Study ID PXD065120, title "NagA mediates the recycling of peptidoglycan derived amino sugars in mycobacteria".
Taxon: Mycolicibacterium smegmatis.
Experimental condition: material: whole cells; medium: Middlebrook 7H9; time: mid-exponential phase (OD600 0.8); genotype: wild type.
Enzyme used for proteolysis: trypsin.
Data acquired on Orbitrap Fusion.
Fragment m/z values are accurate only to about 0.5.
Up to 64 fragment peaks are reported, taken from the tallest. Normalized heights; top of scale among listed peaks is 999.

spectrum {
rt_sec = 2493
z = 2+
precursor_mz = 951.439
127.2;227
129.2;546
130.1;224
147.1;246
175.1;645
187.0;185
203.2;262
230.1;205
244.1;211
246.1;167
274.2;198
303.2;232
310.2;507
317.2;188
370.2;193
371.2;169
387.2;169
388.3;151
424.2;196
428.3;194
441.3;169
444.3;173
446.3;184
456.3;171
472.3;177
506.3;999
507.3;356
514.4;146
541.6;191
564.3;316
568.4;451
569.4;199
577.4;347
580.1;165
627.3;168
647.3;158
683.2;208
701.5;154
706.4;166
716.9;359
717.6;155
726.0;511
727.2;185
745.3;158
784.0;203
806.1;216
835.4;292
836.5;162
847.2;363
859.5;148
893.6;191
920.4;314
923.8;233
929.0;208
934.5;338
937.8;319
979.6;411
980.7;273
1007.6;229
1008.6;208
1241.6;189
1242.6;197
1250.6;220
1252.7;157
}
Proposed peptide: AMNDGTAGGYATNTAPVYK
Confidence: near certain, 99%
Other contenders: none
Mods: none; Molecular formula: C81H124N22O29S; Calculated monoisotopic mass: 1900.8625 Da; Bond coverage: 9 of 18; Observed mass: 1900.863 Da; Order not fixed by the main ion series: A1-M2, D4-A7, Y10-A11, T12-T14, P16-V17
Identified fragments:
mz,ion
129.2,y1-H2O
147.1,y1
175.1,a2
203.2,b2
310.2,y2
317.2,b3
506.3,y4
507.3,y4 iso1
564.3,y10^2
577.4,y5
893.6,y8
920.4,b10-H2O
1241.6,y12